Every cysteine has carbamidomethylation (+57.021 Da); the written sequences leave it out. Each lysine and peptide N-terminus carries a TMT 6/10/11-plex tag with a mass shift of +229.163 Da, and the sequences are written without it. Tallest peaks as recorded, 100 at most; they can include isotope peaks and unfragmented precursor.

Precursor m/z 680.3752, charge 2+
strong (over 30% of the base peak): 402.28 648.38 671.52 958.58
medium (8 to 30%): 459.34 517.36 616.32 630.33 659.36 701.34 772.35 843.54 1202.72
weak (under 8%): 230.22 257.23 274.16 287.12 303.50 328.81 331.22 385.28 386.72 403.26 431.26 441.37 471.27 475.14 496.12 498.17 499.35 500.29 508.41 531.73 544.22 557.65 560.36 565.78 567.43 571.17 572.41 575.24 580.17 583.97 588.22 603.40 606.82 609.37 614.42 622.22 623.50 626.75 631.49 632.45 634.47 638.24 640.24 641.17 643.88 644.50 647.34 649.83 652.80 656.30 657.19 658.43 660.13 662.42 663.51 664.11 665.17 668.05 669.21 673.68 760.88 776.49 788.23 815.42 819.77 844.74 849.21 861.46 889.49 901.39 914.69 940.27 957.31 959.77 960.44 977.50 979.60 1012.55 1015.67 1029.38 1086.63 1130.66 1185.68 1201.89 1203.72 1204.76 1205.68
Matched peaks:
mz,ion
402.28,y4
517.36,y5 +N[Deamidated]
659.36,y7 +AA
331.22,b1 +T
459.34,b2 +Q
572.41,b3 +L
701.34,b4 +E
772.35,b5 +A
843.54,b6 +A
958.58,b7 +N[Deamidated]
1015.67,b8 +G
1086.63,b9 +A
1185.68,b10 +V
257.23,y2-NH3
385.28,y4-NH3
499.35,y5-H2O
431.26,a2
671.52,p-H2O^2
403.26,y4 13C
959.77,b7 13C
Peptide call: TQLEAAN[Deamidated]GAVR
Conf.: 99%
Runners-up: none in contention
PTMs: deamidation on N7; Formula: C54[13C]4H99N16[15N]O20; Monoisotopic mass: 1358.7357 Da; Precursor mass error: +0.1 ppm; Share of listed intensity explained: 56%; Cleavages seen: 10 of 10; Protein: Glutathione S-transferase (PAPYR_4971, A0ABQ8UN82); Position in protein: 3-13; Precursor neutral mass: 1358.736 Da; Order not shown by the fragments: none

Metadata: The biological material was derived from Paratrimastix pyriformis. The study maps the subcellular proteome of the free-living anaerobic flagellate Paratrimastix pyriformis, which has reduced mitochondria, using LOPIT. Differential centrifugation fractions were TMT-labelled, pooled into one multiplex and split into high-pH reversed-phase fractions, to assign proteins to organelles including those of one-carbon folate metabolism. Proteins were digested with trypsin. Acquisition details: instrument Orbitrap Fusion, fragmentation CID. Fragment tolerance: 0.5 m/z.